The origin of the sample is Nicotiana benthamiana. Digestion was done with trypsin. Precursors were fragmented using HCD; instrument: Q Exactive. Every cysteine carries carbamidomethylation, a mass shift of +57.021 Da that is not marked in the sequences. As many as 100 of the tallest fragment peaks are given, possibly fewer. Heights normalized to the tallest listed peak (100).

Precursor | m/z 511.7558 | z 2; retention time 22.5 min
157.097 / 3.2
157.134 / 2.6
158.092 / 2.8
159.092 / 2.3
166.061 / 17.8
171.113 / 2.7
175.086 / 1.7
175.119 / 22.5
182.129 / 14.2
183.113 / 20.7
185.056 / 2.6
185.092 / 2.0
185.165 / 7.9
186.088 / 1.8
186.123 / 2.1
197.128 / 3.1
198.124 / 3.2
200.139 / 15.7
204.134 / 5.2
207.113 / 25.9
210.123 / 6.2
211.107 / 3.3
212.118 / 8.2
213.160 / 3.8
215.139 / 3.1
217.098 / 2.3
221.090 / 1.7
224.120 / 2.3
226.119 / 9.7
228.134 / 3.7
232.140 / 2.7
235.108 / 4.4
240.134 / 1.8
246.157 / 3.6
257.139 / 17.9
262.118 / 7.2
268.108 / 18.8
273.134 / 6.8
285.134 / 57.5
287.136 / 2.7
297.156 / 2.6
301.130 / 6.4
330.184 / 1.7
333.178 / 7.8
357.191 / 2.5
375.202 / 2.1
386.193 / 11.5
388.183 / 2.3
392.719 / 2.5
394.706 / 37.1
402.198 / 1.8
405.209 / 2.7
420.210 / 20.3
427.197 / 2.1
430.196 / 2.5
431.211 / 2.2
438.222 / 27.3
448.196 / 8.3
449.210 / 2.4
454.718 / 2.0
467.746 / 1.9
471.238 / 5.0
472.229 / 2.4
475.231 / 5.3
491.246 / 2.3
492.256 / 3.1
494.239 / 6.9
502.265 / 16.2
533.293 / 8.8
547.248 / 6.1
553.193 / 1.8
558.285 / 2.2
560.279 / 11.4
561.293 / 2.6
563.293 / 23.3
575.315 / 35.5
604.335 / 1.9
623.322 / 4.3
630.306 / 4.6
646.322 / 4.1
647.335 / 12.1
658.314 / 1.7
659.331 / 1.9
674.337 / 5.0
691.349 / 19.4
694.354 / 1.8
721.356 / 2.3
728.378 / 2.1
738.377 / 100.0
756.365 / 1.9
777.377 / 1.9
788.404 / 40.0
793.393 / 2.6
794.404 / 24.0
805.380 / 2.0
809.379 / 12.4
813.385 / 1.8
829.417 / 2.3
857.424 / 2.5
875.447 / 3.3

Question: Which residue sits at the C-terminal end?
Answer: R (arginine).

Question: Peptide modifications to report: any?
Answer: No, none.

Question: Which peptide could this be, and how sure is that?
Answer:
  FHYGLTER 0.99

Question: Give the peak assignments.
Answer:
y1+	175.12
y3+	405.21
y5+	575.32
y6+	738.38
y7++	438.22
b2+	285.13
b3+	448.20
y1-NH3+	158.09
y2-NH3+	287.14
y3-NH3+	388.18
y5-NH3+	558.29
y6-NH3+	721.36
y7-H2O+	857.42
a2+	257.14
internal HYGL	471.24